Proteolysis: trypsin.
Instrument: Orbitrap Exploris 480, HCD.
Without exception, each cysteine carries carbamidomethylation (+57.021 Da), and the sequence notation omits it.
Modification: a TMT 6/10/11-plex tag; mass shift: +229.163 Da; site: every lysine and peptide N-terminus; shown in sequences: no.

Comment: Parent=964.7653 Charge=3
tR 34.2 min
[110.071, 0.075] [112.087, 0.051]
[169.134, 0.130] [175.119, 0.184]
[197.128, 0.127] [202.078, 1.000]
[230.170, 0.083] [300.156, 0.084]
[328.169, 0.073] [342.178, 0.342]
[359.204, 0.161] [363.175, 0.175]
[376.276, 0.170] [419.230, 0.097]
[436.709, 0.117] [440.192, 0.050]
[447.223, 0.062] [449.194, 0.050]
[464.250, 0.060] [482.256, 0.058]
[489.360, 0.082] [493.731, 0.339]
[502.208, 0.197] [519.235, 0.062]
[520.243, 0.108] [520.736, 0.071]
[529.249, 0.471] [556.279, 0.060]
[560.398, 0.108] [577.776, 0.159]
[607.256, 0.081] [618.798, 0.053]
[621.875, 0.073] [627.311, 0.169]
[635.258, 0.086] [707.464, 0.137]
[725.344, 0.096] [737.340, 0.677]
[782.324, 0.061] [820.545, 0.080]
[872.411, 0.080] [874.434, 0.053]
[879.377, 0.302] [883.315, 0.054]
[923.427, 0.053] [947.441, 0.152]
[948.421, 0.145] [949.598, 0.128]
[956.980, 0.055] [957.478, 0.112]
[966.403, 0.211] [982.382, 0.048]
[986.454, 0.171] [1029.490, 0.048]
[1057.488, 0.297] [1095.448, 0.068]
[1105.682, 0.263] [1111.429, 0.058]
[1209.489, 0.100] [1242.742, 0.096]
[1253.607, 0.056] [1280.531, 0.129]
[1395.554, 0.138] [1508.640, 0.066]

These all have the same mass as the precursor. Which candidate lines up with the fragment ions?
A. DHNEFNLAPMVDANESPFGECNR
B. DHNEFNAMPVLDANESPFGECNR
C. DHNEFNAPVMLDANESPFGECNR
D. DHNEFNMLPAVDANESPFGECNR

C, which is DHNEFNAPVMLDANESPFGECNR. b and y ions matched: 18 for A, 21 for B, 24 for C and 18 for D.

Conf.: very high
Fragment assignments: {"y1": 175.12, "y3": 449.19, "y5": 635.26, "y6": 782.32, "y7": 879.38, "y7²⁺": 440.19, "y8": 966.40, "y9": 1095.45, "y10": 1209.49, "y11": 1280.53, "y12": 1395.55, "y13": 1508.64, "b2": 482.26, "b4": 725.34, "b4²⁺": 363.18, "b5": 872.41, "b5²⁺": 436.71, "b6": 986.45, "b6²⁺": 493.73, "b7": 1057.49, "b7²⁺": 529.25, "b8²⁺": 577.78, "b9": 1253.61, "b9²⁺": 627.31, "b2-H2O": 464.25, "b7-H2O²⁺": 520.24, "b7-NH3²⁺": 520.74, "b9-NH3²⁺": 618.80, "a7": 1029.49, "int PV-CO": 169.13, "int PV": 197.13, "int LDA": 300.16, "int PVM": 328.17, "int PVMLD": 556.28, "imm H": 110.07, "imm R-NH3": 112.09, "cleaved tag": 230.17}